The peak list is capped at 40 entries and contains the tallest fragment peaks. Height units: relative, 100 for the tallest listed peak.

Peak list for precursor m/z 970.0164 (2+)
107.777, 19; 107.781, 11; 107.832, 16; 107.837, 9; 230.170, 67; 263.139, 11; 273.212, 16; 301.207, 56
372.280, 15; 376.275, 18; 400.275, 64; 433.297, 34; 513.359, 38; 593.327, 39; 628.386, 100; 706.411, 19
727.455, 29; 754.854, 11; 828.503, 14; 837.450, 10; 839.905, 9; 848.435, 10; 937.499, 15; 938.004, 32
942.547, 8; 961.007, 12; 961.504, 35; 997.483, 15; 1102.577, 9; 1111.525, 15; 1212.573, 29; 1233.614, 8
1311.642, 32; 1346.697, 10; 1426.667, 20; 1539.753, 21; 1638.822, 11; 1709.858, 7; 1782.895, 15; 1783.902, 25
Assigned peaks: 628.39: b4, 230.17: cleaved tag, 400.28: b2, 301.21: b1, 593.33: y3, 513.36: b3, 961.50: prec-17(2+), 433.30: y2, 1311.64: y9, 1212.57: y8, 727.46: b5, 1539.75: y11, 1426.67: y10, 706.41: y4, 376.28: y1, 273.21: a1, 372.28: a2, 997.48: y6, 1111.53: y7, 828.50: b6, 961.01: prec-18(2+), 1638.82: y12, 837.45: y5, 1346.70: b10, 1102.58: b8, 942.55: b7, 1233.61: b9
Top candidate: [+229.1629]-AVLDVTNC[+57.0215]MLC[+57.0215]GK[+229.1629] (confident)
Mods: a TMT 6/10/11-plex tag on the N-terminus, carbamidomethylation on C8, carbamidomethylation on C11 and a TMT 6/10/11-plex tag on K13
Monoisotopic mass: 1938.0143 Da
Error: +2.1 ppm
Share of listed intensity explained: 80%
Backbone bonds with an ion: 12 of 12
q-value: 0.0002
Protein match: CoB--CoM heterodisulfide reductase iron-sulfur subunit A family protein (DQK91_16370, A0A6P1ZHA7)
Residues whose order the peaks leave open: none

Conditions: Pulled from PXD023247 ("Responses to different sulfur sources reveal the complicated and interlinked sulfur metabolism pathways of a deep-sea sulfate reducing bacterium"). Sample from Oceanidesulfovibrio marinus. The sample: run type: fraction series; strain: CS1; material: cells. The proteins had been digested by trypsin. Spectra from Q Exactive Plus, fragmentation method HCD.